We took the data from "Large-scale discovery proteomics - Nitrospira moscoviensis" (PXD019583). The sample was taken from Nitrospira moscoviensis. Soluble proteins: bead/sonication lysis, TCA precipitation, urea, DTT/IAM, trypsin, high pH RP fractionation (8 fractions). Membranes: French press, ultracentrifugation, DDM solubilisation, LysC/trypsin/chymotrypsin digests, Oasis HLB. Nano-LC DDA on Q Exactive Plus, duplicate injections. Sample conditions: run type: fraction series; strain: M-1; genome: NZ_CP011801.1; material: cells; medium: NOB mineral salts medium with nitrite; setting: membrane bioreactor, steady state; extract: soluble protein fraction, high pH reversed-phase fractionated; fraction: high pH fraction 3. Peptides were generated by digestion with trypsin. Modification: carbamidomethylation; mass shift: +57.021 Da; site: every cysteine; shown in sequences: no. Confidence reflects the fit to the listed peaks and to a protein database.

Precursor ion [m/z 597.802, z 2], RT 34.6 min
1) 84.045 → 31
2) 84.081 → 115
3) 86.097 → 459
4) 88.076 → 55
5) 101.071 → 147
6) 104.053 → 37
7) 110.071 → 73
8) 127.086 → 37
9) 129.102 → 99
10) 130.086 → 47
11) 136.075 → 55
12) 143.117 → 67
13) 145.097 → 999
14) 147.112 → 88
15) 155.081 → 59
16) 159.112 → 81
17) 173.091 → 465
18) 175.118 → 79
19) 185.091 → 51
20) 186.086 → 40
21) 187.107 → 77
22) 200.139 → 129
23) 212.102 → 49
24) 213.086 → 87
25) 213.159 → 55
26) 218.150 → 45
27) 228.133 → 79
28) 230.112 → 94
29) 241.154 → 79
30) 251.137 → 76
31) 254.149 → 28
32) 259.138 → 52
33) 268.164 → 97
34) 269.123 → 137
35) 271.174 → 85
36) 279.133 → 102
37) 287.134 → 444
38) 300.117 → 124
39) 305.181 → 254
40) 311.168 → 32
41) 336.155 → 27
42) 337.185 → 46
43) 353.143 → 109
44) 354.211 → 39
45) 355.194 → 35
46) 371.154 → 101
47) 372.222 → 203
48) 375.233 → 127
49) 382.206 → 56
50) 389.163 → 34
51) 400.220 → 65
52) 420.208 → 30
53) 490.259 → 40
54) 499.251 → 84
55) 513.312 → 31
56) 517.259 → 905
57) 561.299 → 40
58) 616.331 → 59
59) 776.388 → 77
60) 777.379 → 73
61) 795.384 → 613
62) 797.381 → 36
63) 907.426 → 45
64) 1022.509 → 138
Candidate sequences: unidentified
Measured neutral mass: 1193.589 Da